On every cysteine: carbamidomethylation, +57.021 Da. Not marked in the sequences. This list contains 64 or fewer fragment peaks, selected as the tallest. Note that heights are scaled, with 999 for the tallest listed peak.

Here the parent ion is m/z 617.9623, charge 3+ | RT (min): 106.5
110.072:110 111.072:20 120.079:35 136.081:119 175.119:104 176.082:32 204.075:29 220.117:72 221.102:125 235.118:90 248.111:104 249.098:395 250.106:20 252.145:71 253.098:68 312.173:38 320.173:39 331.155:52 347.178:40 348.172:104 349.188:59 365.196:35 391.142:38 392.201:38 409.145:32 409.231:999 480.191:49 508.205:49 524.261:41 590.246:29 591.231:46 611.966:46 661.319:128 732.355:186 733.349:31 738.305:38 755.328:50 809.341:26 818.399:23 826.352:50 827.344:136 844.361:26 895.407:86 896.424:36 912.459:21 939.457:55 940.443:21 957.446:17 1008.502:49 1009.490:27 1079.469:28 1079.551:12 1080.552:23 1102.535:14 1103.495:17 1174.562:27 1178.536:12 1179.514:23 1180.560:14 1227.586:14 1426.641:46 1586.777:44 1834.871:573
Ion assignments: {"175.12": "y1 +R", "312.17": "y2 +H", "409.23": "y3 +P", "524.26": "y4 +D", "661.32": "y5 +H", "732.36": "y6 +A", "895.41": "y7 +Y", "1008.50": "y8 +L", "1079.55": "y9 +A", "1586.78": "y13", "365.20": "b3 +QHV", "844.36": "b7", "957.45": "b8 +L", "392.20": "y3-NH3", "248.11": "b2-H2O", "249.10": "b2-NH3", "347.18": "b3-H2O", "348.17": "b3-NH3", "508.21": "b4-NH3", "755.33": "b6-H2O", "826.35": "b7-H2O", "827.34": "b7-NH3", "939.46": "b8-H2O", "940.44": "b8-NH3", "1102.54": "b9-H2O", "1103.50": "b9-NH3", "1426.64": "b12-NH3", "611.97": "p-H2O^3", "235.12": "PH internal", "480.19": "CTFA internal", "110.07": "immonium H", "120.08": "immonium F"}
Suggested sequence: QHVCTFALYAHDPHR
Chance of being right: 0.99
Mods: only the fixed ones
Formula: C82H118N26O22S
Mass error: +0.9 ppm
Intensity explained: 65%
Bonds covered: 11 of 14
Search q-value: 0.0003
Order not fixed by the main ion series: Q1-H2, C4-F6

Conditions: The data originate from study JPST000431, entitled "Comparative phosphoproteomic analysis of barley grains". The sample: organism: Hordeum vulgare; material: seed embryo; extract: phosphopeptide enrichment (HAMMOC). Digestion of the proteins employed trypsin. Mass spectrometer used: TripleTOF 5600.